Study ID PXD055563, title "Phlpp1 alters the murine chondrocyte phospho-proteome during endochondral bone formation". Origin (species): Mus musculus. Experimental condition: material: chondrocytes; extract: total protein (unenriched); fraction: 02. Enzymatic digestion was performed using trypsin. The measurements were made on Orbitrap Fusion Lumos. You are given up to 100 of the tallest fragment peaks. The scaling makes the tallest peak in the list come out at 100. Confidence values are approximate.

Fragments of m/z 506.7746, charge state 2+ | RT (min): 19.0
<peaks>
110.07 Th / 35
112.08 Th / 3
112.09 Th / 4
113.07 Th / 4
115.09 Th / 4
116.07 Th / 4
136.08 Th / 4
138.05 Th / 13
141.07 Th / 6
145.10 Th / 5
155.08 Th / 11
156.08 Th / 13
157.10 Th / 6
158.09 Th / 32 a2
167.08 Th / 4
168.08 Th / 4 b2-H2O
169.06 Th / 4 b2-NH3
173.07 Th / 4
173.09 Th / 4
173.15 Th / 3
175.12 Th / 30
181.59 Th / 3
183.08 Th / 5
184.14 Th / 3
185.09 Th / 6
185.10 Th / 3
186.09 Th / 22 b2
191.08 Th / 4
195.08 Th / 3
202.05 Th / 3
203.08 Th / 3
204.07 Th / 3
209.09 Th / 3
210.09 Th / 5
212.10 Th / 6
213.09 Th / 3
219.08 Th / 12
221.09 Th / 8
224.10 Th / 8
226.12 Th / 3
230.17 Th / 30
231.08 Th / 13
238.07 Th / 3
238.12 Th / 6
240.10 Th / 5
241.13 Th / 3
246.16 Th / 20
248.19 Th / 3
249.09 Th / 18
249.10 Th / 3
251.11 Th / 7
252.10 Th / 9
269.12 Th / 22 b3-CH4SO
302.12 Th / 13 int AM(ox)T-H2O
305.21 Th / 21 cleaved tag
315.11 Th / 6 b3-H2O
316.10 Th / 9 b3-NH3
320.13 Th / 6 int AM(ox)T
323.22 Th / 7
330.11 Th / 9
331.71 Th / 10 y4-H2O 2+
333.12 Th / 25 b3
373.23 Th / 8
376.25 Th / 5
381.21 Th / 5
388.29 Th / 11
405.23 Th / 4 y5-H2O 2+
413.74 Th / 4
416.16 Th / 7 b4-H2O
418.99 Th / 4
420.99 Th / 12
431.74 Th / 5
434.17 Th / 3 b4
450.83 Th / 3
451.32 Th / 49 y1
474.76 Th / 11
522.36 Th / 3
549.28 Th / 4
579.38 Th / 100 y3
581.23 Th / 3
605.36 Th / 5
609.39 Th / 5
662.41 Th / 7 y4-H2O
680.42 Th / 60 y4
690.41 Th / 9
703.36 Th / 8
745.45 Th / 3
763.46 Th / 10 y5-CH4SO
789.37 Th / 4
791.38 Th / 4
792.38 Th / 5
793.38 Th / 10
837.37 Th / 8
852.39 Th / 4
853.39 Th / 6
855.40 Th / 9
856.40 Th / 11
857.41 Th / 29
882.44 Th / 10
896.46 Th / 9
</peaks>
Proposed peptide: NAM(ox)TAGK(tmtpro) - 90%
Mods: oxidation on M3 and a TMTpro tag on K7
Calculated mass: 1011.5344 Da
Cleavages seen: 4 of 6
Protein: NOC2 like nucleolar associated transcriptional repressor (Noc2l, J3QK52)
Residues: 394-400
Protein's organism: Mus musculus